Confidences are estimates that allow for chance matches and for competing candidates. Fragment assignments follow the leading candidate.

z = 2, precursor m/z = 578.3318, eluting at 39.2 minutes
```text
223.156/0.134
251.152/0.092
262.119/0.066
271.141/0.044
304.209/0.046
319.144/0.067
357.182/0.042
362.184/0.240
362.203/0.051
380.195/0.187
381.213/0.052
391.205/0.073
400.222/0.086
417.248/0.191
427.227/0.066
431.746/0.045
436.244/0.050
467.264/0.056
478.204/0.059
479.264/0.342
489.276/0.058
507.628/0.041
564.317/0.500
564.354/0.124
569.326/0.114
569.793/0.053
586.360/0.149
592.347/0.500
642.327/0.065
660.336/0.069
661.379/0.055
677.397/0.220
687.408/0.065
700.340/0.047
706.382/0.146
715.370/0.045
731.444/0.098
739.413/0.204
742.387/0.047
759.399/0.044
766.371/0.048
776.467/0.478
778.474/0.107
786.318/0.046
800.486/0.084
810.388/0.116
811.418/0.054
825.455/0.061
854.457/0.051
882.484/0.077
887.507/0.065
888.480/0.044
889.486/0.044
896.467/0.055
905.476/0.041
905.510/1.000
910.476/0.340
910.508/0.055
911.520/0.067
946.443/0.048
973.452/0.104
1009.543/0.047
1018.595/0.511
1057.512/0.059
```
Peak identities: 905.510 y8, 1018.595 y9, 592.347 b5, 564.317 y5, 776.467 y7, 479.264 b4, 910.476 b8, 362.184 b3-H2O, 677.397 y6, 739.413 b6, 417.248 y4, 380.195 b3, 223.156 a2, 564.354 a5, 569.326 prec-H2O^2, 251.152 b2, 400.222 y4-NH3, 882.484 a8, 262.119 int FN, 427.227 b7^2, 887.507 y8-H2O, 1009.543 b9, 889.486 y8-NH3 M+1, 271.141 int NGV, 888.480 y8-NH3
Best match: HIEVIFNGVK
Confidence: near certain
Not ruled out: none found
Chemical formula: C54H86N14O14; Mass error: +3.7 ppm; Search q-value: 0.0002

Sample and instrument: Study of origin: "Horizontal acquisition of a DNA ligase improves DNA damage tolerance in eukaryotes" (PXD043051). The sample material stems from Adineta vaga. Experimental condition: material: whole animal soluble protein extract. Peptides were generated by digestion with trypsin. Spectrometer: timsTOF Pro.